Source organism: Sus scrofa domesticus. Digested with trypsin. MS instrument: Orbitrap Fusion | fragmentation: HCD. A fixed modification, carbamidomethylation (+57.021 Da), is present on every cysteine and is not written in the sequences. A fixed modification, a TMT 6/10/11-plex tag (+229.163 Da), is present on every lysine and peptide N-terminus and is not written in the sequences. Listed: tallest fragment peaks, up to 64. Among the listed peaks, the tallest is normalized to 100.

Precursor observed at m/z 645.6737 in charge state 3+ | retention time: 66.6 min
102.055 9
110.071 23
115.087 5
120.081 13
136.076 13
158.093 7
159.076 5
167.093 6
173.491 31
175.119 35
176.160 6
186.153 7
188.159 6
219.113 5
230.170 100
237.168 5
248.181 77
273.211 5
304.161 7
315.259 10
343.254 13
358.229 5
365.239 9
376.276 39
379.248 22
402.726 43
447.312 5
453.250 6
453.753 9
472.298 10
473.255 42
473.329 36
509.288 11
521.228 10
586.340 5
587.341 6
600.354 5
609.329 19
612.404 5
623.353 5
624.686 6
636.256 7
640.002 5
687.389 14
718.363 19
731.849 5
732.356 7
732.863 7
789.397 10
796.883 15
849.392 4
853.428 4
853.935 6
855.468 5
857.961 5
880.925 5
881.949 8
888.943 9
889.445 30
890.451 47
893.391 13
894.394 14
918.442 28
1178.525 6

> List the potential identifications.
IEMDAEMEQRPK
Reliability: 99%

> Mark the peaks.
| m/z | ion |
|---|---|
| 376.276 | y1 |
| 473.329 | y2 |
| 237.168 | y2++ |
| 379.248 | y4++ |
| 509.288 | y6++ |
| 609.329 | y8++ |
| 732.356 | y10++ |
| 796.883 | y11++ |
| 343.254 | b1 |
| 472.298 | b2 |
| 718.363 | b4 |
| 789.397 | b5 |
| 918.442 | b6 |
| 1178.525 | b8 |
| 731.849 | b10++ |
| 612.404 | y3-NH3 |
| 315.259 | a1 |
| 890.451 | a6 |
| 640.002 | prec-NH3+++ |
| 102.055 | Imm-E |
| 230.170 | intact tag |
| 732.863 | y10++ isotope |

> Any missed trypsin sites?
No, none.

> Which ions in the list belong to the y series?
y1, y2, y4, y6, y8, y10 and y11.